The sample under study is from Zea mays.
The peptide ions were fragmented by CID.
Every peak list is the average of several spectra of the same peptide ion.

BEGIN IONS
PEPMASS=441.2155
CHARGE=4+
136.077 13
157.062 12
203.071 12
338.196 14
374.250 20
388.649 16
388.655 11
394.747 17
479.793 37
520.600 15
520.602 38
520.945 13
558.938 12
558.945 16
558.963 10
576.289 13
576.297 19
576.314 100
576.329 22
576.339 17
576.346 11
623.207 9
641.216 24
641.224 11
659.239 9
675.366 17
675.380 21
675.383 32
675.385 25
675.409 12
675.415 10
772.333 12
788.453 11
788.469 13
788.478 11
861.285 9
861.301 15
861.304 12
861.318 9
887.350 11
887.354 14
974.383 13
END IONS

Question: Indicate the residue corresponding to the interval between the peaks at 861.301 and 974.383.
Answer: The gap equals 113.082 and corresponds to leucine or isoleucine (L/I), which has a residue mass of 113.084.

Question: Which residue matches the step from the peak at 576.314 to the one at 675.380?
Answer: It works out to 99.066, which fits valine (V) (residue mass 99.068).

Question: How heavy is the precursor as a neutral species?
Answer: The neutral mass is 1760.833 Da, from (m/z − 1.00728) × 4.

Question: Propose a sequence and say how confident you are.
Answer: SDGHEDYGLLVSDKAR (almost certain)

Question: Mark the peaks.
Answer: 374.250 -> y3; 576.314 -> y5; 675.380 -> y6; 338.196 -> y6++; 788.469 -> y7; 394.747 -> y7++; 479.793 -> y9++; 520.600 -> y14+++; 558.938 -> y15+++; 203.071 -> b2; 641.216 -> b6; 861.301 -> b8; 974.383 -> b9; 623.207 -> b6-H2O; 136.077 -> immonium Y